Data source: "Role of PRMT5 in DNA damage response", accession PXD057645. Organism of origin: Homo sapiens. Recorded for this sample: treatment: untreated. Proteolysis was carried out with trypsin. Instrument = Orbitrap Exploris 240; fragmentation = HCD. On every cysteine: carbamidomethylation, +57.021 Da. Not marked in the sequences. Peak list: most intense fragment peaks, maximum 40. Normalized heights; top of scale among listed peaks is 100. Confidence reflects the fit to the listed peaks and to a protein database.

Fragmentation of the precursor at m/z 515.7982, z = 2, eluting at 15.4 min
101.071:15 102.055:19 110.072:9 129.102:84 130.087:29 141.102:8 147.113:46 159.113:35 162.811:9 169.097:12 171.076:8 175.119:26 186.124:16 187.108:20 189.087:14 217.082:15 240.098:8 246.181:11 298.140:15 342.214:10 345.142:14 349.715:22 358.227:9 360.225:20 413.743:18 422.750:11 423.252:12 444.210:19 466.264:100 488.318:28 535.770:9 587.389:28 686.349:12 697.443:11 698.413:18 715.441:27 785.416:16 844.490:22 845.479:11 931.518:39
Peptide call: VSEQVKNVK (prob. 99%)
Modifications: none; Elemental formula: C44H79N13O15; Calculated mass: 1029.5819 Da; Error: -0.0 ppm; Matched intensity: 84%; Cleavages seen: 8 of 8; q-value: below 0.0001; Source protein: Peptidyl-prolyl cis-trans isomerase FKBP3 (FKBP3, Q00688); Observed mass: 1029.582 Da
Peak labels: [(101.071, "Imm-Q"), (102.055, "Imm-E"), (129.102, "y1-H2O"), (130.087, "y1-NH3"), (147.113, "y1"), (159.113, "a2"), (169.097, "b2-H2O"), (187.108, "b2"), (189.087, "int SE-CO"), (217.082, "int SE"), (246.181, "y2"), (298.140, "b3-H2O"), (342.214, "y3-H2O"), (345.142, "int SEQ"), (349.715, "y6-NH3^2"), (358.227, "y6^2"), (360.225, "y3"), (413.743, "y7-H2O^2"), (422.750, "y7^2"), (444.210, "b4"), (466.264, "y8^2"), (488.318, "y4"), (587.389, "y5"), (698.413, "y6-NH3"), (715.441, "y6"), (785.416, "b7"), (844.490, "y7"), (931.518, "y8")]